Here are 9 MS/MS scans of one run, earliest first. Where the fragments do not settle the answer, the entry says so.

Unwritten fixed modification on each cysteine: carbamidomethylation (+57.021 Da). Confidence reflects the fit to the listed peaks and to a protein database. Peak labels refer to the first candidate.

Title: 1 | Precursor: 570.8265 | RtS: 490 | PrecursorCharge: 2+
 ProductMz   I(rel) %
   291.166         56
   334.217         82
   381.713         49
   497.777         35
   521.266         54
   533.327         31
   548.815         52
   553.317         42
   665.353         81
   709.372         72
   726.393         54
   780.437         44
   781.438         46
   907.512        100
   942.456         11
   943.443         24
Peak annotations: [(497.777, "b9++"), (533.327, "y5"), (709.372, "b6"), (907.512, "b8")]
Interpretation: RNLSHTVVSK (prob. 0.90)

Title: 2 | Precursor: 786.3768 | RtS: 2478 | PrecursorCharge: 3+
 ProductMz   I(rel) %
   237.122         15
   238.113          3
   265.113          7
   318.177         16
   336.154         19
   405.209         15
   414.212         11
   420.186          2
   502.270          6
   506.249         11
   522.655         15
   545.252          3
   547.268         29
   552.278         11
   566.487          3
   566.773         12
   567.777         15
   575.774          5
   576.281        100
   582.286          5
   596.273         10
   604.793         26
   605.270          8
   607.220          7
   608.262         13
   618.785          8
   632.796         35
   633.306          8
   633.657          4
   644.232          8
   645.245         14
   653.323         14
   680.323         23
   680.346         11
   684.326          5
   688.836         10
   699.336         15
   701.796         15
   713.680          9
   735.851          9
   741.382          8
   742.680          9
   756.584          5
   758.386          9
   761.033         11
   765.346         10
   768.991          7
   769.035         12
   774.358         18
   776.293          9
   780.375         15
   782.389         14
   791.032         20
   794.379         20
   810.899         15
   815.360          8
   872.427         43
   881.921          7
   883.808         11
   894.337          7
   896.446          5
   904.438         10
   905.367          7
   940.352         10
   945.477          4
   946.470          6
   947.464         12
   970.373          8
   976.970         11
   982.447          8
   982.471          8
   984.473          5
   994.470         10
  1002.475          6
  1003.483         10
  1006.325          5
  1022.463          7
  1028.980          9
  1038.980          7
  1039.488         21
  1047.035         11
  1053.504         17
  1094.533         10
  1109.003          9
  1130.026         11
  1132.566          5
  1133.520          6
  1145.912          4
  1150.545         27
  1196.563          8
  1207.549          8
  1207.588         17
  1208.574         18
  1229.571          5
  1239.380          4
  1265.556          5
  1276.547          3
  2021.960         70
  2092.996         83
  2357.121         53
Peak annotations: [(237.122, "a2"), (318.177, "y3"), (336.154, "b3"), (405.209, "y4"), (420.186, "QFSG internal"), (547.268, "b10++"), (552.278, "y5"), (566.773, "y11-H2O++"), (575.774, "y11++"), (632.796, "y12++"), (680.346, "y6"), (780.375, "prec-H2O+++"), (782.389, "b15++"), (794.379, "y7"), (946.470, "b9"), (976.970, "b18++"), (982.447, "y9"), (1002.475, "y19-H2O++"), (1053.504, "y10"), (1133.520, "y11-NH3"), (1150.545, "y11"), (1207.588, "b11"), (2021.960, "y19"), (2092.996, "y20"), (2357.121, "prec")]
Interpretation: TYAPAKENAFNPASTNQFSGNK (prob. 0.99)

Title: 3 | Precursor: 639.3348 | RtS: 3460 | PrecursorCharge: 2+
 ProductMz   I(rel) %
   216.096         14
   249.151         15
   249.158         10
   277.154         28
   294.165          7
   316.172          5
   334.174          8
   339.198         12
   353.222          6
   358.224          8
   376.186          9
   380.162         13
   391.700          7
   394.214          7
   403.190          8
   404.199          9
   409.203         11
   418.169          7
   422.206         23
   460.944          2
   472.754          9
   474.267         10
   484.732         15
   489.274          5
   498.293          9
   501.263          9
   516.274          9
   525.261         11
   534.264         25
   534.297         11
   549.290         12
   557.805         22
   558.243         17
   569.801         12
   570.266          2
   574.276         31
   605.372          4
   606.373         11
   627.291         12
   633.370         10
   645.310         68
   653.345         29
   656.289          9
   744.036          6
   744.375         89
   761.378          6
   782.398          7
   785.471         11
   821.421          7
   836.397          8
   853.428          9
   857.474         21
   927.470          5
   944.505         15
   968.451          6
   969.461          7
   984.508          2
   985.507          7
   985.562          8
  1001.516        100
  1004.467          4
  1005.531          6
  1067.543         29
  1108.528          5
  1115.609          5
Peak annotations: [(249.158, "a2"), (277.154, "b2"), (316.172, "b3-H2O"), (334.174, "b3"), (403.190, "b4-H2O"), (472.754, "y8++"), (501.263, "y9++"), (516.274, "b5-H2O"), (534.297, "b5"), (549.290, "y10-NH3++"), (557.805, "y10++"), (574.276, "y4"), (605.372, "a6"), (627.291, "y5-H2O"), (633.370, "b6"), (645.310, "y5"), (744.375, "y6"), (857.474, "y7"), (927.470, "y8-NH3"), (944.505, "y8"), (984.508, "y9-NH3"), (1001.516, "y9")]
Interpretation: YIGSLVADFHR (prob. 0.99)

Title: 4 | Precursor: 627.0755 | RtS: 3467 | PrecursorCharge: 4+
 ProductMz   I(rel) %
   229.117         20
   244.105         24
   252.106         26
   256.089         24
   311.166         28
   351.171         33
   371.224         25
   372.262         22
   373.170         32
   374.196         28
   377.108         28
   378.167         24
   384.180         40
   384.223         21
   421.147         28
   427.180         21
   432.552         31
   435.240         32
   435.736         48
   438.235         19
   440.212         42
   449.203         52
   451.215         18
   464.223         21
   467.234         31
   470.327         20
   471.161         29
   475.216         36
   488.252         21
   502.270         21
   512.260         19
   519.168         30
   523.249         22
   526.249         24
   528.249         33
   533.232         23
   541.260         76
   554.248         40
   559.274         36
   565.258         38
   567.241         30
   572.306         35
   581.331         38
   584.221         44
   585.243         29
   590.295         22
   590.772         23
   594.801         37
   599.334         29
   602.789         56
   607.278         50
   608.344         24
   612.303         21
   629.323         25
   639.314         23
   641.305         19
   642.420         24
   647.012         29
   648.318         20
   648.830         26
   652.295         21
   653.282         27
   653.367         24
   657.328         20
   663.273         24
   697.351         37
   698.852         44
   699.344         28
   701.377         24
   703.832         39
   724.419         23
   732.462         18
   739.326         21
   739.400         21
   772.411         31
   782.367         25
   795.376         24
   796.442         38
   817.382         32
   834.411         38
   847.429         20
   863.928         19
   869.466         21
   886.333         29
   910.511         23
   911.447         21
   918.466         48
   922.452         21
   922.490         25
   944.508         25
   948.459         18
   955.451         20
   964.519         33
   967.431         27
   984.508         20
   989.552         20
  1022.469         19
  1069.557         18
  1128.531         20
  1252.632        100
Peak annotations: [(371.224, "b4"), (372.262, "y3"), (432.552, "y12+++"), (435.240, "y8++"), (581.331, "b6-H2O"), (599.334, "b6"), (639.314, "y12-H2O++"), (648.318, "y12++"), (698.852, "y13++"), (701.377, "y6"), (772.411, "y7"), (834.411, "y16++"), (869.466, "y8"), (918.466, "y18++"), (922.490, "y9-H2O"), (1069.557, "y10")]
Interpretation: GLVTDLAPAAAETPEEAPAAEEKPK (prob. 0.90)

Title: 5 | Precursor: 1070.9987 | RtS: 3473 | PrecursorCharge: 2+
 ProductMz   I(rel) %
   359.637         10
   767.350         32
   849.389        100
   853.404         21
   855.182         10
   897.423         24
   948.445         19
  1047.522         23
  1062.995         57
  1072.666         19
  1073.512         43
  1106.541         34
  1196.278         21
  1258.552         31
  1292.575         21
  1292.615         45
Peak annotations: [(849.389, "y7"), (897.423, "y16++"), (948.445, "y8"), (1047.522, "y9"), (1292.615, "b12")]
Interpretation: LSFSNTDNQSVVPNSDFNR (prob. 0.60)

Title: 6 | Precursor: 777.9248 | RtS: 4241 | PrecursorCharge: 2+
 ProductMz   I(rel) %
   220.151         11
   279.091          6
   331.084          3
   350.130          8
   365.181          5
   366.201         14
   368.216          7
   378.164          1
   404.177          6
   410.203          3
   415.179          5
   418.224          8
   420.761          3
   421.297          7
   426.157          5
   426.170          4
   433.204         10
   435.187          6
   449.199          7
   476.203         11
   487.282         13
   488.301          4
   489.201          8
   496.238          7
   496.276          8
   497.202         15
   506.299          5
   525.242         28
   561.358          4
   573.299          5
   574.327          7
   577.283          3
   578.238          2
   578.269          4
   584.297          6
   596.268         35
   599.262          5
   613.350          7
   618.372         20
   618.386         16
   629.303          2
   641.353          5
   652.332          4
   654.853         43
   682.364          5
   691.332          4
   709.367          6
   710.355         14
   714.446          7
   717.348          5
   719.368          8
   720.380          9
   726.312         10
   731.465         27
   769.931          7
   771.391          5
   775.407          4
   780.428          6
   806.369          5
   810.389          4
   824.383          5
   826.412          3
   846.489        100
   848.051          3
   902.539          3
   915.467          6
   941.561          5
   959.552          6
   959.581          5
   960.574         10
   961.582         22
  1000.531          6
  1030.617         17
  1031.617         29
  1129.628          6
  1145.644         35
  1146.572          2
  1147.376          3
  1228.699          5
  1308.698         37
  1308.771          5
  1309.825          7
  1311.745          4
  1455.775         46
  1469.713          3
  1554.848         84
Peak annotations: [(410.203, "b3"), (415.179, "DAID internal"), (426.170, "FYD internal"), (487.282, "y4-H2O"), (497.202, "FYDA internal"), (525.242, "b4"), (578.269, "b5-H2O"), (596.268, "b5"), (618.386, "y5"), (654.853, "y11++"), (691.332, "b6-H2O"), (709.367, "b6"), (714.446, "y6-NH3"), (731.465, "y6"), (806.369, "b7-H2O"), (824.383, "b7"), (846.489, "y7"), (941.561, "y8-H2O"), (959.581, "y8"), (1030.617, "y9"), (1145.644, "y10"), (1308.698, "y11"), (1455.775, "y12"), (1554.848, "prec")]
Interpretation: VFYDAIDIIETKK (prob. 0.99)

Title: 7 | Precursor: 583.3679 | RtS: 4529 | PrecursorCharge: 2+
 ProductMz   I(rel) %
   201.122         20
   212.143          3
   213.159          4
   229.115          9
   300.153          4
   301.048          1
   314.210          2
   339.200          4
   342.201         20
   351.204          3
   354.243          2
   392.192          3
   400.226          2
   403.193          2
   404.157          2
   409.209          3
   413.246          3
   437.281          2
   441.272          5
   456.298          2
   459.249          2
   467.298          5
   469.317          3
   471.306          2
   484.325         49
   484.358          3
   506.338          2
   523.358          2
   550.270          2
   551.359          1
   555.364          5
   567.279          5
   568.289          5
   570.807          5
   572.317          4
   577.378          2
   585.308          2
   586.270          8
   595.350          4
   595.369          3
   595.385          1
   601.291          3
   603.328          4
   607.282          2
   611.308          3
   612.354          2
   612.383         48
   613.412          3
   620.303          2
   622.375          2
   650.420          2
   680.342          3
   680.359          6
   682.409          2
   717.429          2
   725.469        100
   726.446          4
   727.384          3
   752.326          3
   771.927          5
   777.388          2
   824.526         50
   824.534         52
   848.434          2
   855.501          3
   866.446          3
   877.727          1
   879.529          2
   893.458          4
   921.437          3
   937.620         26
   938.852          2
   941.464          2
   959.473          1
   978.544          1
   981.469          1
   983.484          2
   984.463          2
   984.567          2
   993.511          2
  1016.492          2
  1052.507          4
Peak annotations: [(201.122, "a2"), (229.115, "b2"), (314.210, "a3"), (342.201, "b3"), (469.317, "y8++"), (824.534, "y7"), (937.620, "y8")]
Interpretation: IDLSKHIVLK (prob. 0.60)
Another precursor seems to contribute: LADWLTGDFK, 2+, precursor 583.30. Ions: b3 300.153, y3 409.209, y5 567.279, y6 680.359, y8 981.469, y9 1052.507

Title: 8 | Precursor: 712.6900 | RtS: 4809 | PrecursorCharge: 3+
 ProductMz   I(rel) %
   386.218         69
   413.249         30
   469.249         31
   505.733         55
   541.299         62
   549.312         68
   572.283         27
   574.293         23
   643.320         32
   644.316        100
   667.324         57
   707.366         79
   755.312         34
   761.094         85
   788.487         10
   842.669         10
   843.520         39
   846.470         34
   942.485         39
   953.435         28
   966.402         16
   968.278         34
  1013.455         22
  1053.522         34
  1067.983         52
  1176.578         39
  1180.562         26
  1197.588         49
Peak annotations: [(386.218, "y3"), (572.283, "y5"), (643.320, "y6"), (942.485, "y8"), (1176.578, "b10-H2O")]
Interpretation: QYNYVDNLAIWLAADPNR (prob. 0.60)

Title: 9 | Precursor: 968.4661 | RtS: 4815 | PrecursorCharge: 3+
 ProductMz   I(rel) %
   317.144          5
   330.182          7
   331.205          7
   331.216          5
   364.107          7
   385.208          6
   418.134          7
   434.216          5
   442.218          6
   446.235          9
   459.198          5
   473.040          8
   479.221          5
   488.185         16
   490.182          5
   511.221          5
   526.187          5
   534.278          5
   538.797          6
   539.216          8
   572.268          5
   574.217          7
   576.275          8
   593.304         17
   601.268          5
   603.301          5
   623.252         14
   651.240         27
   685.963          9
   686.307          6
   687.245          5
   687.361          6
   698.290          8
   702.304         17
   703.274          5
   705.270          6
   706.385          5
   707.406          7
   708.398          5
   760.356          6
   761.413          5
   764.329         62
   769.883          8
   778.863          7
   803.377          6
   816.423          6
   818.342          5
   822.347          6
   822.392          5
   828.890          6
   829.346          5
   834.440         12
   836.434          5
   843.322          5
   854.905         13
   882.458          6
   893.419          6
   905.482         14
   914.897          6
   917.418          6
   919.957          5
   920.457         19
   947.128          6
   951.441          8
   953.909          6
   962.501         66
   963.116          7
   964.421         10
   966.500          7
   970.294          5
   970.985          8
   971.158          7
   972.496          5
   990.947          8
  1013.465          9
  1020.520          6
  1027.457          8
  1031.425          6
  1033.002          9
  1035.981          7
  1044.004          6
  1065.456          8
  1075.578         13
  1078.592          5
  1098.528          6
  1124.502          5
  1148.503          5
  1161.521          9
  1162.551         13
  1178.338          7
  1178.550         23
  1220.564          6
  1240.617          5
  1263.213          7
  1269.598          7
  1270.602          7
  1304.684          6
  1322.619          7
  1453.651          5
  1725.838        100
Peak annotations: [(331.205, "y3"), (442.218, "b4-H2O"), (446.235, "y4"), (539.216, "DM(ox)YL internal"), (576.275, "y5-NH3"), (593.304, "y5"), (651.240, "PGADM(ox)Y internal"), (706.385, "y6"), (816.423, "y7-H2O"), (834.440, "y7"), (854.905, "y16-NH3++"), (905.482, "y8"), (919.957, "y17++"), (947.128, "prec-CH4SO+++"), (962.501, "y9"), (964.421, "b8"), (1044.004, "y19++"), (1065.456, "b9"), (1075.578, "y10"), (1161.521, "b10-NH3"), (1178.550, "b10"), (1725.838, "y16")]
Interpretation: LMNTENNFTLPGADM(ox)YLGAQLFDGVR (prob. 0.90)

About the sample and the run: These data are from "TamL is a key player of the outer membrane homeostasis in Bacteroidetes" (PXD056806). Taxonomy: Flavobacterium johnsoniae. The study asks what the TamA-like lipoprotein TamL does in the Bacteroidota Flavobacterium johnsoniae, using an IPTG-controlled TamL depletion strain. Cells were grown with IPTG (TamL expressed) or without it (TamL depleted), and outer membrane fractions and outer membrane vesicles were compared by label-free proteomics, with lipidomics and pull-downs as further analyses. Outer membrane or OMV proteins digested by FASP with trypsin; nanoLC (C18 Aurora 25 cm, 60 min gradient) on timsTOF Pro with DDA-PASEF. Recorded for this sample: medium: CYE medium. Digestion enzyme: trypsin. The spectra were recorded on timsTOF Pro.